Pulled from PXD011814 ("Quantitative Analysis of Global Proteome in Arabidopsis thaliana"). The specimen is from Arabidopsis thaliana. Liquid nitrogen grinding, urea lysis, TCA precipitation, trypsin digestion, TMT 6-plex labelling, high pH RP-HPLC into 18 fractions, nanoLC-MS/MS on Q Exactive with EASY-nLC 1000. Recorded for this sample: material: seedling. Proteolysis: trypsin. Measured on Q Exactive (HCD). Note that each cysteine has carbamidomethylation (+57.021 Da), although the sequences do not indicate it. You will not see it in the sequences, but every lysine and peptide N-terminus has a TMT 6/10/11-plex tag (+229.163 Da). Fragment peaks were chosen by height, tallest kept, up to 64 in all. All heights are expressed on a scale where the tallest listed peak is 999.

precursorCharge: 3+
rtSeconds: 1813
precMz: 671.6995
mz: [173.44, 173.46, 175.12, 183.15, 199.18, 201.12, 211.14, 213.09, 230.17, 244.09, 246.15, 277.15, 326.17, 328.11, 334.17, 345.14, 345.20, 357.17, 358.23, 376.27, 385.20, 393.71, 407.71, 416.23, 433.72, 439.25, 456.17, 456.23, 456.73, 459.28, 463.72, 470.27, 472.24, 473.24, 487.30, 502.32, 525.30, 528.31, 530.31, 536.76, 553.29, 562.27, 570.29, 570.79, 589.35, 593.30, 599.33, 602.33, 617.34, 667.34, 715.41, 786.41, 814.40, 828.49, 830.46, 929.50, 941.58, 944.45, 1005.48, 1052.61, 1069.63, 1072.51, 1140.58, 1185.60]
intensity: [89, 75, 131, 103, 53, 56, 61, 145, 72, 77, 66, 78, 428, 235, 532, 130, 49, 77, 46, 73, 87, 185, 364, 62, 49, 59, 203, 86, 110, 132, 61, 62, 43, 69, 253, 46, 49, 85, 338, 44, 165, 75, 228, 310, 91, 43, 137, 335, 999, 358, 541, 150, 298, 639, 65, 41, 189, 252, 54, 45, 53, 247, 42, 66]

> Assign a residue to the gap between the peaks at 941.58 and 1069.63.
Peak-to-peak difference 128.05; matches glutamine (Q), residue mass 128.06.

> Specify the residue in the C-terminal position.
Arginine (R).

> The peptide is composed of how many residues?
17 residues in total.

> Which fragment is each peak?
{"y1+": 175.12, "int PD": 213.09, "cleaved tag": 230.17, "int DQ": 244.09, "y2+": 246.15, "int PDD": 328.11, "int DQL": 357.17, "b2+": 358.23, "int PDDQ": 456.17, "b3+": 459.28, "y4-NH3+": 470.27, "y4+": 487.30, "a4+": 502.32, "b4+": 530.31, "a5+": 589.35, "b5-H2O+": 599.33, "y5+": 602.33, "b5+": 617.34, "y6+": 715.41, "y7+": 828.49, "y8+": 941.58, "b8+": 944.45, "y9-NH3+": 1052.61, "y9+": 1069.63, "b9+": 1072.51, "b10+": 1185.60}

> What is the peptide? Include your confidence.
GATASPDDQLLIDQLAR
Probability: 99%
Close rivals: none close

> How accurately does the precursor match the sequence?
The calculated value is m/z 671.6987, and the resulting error is +1.3 ppm.

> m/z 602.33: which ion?
The ion observed at m/z 602.33 is y5+. It represents the last 5 residues (DQLAR), charge 1+.

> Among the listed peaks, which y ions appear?
y1, y2, y4, y5, y6, y7, y8 and y9.